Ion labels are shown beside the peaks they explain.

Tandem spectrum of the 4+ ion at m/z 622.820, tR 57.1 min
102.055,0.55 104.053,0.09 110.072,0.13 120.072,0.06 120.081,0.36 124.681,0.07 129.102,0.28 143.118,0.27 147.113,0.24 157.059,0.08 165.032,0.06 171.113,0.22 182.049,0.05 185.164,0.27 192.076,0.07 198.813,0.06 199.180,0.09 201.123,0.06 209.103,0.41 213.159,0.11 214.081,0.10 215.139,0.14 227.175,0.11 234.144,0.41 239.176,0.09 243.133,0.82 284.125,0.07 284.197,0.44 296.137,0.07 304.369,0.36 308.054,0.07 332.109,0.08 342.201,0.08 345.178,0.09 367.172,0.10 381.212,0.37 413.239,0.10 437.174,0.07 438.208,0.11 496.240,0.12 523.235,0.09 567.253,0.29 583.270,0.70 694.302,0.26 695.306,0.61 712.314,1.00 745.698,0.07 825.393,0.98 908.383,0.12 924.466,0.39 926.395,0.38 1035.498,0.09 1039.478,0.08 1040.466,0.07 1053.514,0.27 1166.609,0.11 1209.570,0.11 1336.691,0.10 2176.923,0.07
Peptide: unassigned
Precursor neutral mass: 2487.251 Da

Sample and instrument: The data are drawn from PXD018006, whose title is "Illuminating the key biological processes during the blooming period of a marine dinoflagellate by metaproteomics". Sample: Prorocentrum donghaiense. The sample: material: cells (field phytoplankton); setting: coastal sea, dinoflagellate bloom area; extract: tryptic peptides, high-pH reversed-phase fraction. The protein sample was treated with trypsin for digestion. The measurements used Q Exactive HF as the mass spectrometer and HCD for fragmentation.